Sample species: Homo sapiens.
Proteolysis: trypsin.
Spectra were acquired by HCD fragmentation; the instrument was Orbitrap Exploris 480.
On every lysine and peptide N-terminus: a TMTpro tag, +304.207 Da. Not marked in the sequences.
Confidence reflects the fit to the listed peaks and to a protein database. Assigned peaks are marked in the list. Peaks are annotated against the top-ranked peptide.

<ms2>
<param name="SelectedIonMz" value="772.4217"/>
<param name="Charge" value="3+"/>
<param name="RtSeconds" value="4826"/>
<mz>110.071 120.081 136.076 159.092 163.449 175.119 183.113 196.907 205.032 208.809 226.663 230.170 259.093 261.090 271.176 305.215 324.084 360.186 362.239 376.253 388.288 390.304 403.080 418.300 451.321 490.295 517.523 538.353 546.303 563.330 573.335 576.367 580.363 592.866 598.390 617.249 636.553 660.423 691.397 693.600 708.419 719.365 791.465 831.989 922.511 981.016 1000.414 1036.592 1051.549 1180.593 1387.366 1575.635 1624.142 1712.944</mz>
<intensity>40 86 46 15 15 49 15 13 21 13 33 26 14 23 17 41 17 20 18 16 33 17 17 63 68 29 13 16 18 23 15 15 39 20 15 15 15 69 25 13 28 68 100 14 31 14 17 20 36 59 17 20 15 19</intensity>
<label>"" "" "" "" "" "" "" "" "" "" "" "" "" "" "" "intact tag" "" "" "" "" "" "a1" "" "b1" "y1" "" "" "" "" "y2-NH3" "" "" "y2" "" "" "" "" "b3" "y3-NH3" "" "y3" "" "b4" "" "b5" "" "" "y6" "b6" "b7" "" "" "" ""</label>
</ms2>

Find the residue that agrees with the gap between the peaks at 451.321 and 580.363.
The interval measures 129.042 and matches glutamate (E), residue mass 129.043.

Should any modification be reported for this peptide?
No, none.

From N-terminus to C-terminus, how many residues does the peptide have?
14 residues long.

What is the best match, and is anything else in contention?
LLEMMEEVQSLQEK (0.99)